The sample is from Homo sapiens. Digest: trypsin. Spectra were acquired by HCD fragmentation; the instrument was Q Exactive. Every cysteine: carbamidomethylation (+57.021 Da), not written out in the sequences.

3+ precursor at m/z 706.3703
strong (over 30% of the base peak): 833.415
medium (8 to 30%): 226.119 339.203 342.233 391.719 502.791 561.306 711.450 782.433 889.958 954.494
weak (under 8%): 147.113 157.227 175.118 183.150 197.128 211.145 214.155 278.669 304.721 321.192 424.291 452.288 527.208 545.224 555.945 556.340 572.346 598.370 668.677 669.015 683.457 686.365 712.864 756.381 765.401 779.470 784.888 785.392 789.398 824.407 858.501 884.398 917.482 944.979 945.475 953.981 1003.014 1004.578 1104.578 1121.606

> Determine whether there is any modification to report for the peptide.
No, nothing to report.

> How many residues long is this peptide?
A total of 20 residues.

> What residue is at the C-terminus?
Arginine, written R.

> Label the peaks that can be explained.
y1 +R at 175.118; y5 at 556.340; y5^2 at 278.669; y7 +PE at 782.433; y7^2 at 391.719; y10 +PLE at 1121.606; y10^2 at 561.306; y13^2 +SSE at 712.864; y14^2 +S at 756.381; y15^2 +G at 784.888; y16^2 +P at 833.415; y17^2 +L at 889.958; y18^2 +Q at 953.981; y19^3 +P at 668.677; b2 +LP at 211.145; b3 +Q at 339.203; b4 +L at 452.288; y7-NH3 at 765.401; y10-NH3 at 1104.578; y16-H2O^2 at 824.407; y18-H2O^2 at 944.979; y18-NH3^2 at 945.475; b3-H2O at 321.192; a2 at 183.150; a4 at 424.291; int(PQ) at 226.119; int(PGSSSE) at 545.224; y19^3 iso1 at 669.015; y15^2 iso1 at 785.392

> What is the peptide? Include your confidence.
LPQLPGSSSEPLEPEPGRAR
Confidence in the match: firm